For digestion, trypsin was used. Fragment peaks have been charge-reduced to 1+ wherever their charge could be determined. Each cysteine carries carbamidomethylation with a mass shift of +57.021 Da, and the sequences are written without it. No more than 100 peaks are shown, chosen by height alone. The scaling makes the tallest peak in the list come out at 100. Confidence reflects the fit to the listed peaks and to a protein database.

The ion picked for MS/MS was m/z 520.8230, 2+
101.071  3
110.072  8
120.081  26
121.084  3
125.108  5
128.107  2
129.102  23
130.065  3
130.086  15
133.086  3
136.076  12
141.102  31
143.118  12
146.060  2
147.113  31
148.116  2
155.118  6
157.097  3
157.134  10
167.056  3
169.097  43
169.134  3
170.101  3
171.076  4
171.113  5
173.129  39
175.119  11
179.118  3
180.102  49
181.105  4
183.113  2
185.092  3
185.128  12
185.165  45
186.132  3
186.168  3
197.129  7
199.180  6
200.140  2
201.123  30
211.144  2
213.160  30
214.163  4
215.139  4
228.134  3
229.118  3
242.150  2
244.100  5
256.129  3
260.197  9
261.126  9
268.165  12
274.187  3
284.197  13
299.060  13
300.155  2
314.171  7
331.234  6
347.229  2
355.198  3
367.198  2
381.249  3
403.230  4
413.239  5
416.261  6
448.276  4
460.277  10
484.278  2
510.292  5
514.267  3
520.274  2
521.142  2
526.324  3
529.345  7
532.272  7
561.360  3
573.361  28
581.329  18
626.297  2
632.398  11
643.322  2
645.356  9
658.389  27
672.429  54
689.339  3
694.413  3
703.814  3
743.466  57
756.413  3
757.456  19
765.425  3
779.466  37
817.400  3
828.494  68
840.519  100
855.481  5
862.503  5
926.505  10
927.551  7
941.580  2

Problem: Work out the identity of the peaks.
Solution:
y1+ +K 147.113
y2+ +L 260.197
y3+ +A 331.234
y4+ +E 460.277
y5+ +L 573.361
y6+ +V 672.429
y7+ +A 743.466
y8+ +P 840.519
y9+ +S 927.551
b2+ +LS 201.123
y1-H2O+ 129.102
y1-NH3+ 130.086
b2-H2O+ 183.113
a2+ 173.129
int(SPA) 256.129
int(PAV) 268.165
int(AVL) 284.197
int(LEA) 314.171
int(SPAV) 355.198
int(PAVL) 381.249
int(AVLE) 413.239
int(PAVLE) 510.292
int(PAVLEA) 581.329
y1+ isotope 148.116

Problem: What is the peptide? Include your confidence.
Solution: LSPAVLEALK (confidence 0.99)